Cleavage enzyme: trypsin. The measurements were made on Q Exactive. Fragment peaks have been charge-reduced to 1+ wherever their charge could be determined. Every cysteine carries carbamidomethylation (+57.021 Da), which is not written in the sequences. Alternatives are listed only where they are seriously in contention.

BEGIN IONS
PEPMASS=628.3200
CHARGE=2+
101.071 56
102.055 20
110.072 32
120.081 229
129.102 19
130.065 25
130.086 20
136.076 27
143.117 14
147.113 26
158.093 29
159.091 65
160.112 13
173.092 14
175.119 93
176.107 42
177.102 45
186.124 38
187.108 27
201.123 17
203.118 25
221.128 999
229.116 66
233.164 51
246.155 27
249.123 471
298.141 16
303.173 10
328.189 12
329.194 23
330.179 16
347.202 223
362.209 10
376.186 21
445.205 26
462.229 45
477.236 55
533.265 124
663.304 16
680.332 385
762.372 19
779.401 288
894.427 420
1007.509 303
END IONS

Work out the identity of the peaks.
120.08: imm(F)
158.09: y1-NH3
173.09: TA internal
175.12: y1
201.12: ID-CO internal
221.13: a2
229.12: ID internal
246.16: y2
249.12: b2
329.19: y3-H2O
330.18: y3-NH3
347.20: y3
362.21: b3
376.19: FID internal
445.21: y4-NH3
462.23: y4
477.24: b4
533.27: y5
663.30: y6-NH3
680.33: y6
762.37: y7-NH3
779.40: y7
894.43: y8
1007.51: y9

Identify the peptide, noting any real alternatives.
TFIDVFADTAR
Estimated probability: 99%

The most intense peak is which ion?
The peak at m/z 221.128 belongs to a2, i.e. the first 2 residues (TF), charge 1+, minus CO.

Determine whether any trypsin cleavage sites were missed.
It has none.

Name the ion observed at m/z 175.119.
m/z 175.119: y1, the last residue (R), charge 1+.

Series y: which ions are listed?
y1, y2, y3, y4, y5, y6, y7, y8 and y9.